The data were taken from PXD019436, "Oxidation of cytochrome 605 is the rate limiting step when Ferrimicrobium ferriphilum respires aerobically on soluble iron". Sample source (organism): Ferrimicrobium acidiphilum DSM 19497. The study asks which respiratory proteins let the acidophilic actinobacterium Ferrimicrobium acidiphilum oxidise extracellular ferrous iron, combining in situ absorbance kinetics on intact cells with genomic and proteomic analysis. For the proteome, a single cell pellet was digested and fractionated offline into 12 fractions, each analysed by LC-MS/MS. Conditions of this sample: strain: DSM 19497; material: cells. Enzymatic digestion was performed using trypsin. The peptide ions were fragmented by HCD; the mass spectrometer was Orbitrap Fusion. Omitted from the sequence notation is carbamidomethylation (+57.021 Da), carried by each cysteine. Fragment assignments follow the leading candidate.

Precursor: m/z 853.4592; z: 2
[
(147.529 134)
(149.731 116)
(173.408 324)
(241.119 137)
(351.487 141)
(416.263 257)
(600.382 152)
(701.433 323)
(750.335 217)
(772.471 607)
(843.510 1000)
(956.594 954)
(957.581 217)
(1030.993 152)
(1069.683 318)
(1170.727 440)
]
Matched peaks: y3 +LQR = 416.26 | y5 +AI = 600.38 | y6 +T = 701.43 | y7 +A = 772.47 | y8 +A = 843.51 | y9 +L = 956.59 | y10 +L = 1069.68 | y11 +T = 1170.73 | b7 = 750.34
Rank 1: GFDSETLLAATAILQR
Posterior probability: 99%
Alternative assignments: -
PTMs: none
Precursor mass error: -0.5 ppm
Intensity explained: 78%
Cleavages seen: 8 of 15
Stretches of unproven order: G1-E5, A12-I13, L14-R16